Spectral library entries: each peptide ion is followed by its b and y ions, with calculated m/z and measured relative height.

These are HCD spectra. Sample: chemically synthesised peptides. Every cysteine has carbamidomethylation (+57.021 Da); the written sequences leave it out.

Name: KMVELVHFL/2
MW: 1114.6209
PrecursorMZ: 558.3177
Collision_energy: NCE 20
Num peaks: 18
132.10 1 y1
260.14 13 b2
279.17 47 y2
359.21 10 b3
416.23 32 y3
419.24 58 b7^2
488.25 7 b4
492.77 100 b8^2
494.27 3 y8^2
515.30 11 y4
601.34 8 b5
628.38 11 y5
700.41 25 b6
757.42 16 y6
837.47 42 b7
856.49 35 y7
984.53 1 b8
987.53 50 y8

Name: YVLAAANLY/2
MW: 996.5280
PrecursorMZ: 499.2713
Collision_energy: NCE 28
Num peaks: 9
182.08 100 y1
263.14 24 b2
295.17 16 y2
376.22 9 b3
518.30 21 b5
589.33 15 b6
622.32 2 y6
703.38 26 b7
816.46 17 b8

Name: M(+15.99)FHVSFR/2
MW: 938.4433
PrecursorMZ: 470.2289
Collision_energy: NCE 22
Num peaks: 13
175.12 6 y1
295.11 14 b2
322.19 4 y2
323.18 100 y5^2
396.71 9 y6^2
409.22 39 y3
432.17 24 b3
508.29 42 y4
531.24 15 b4
618.27 3 b5
645.35 58 y5
765.34 3 b6
792.42 7 y6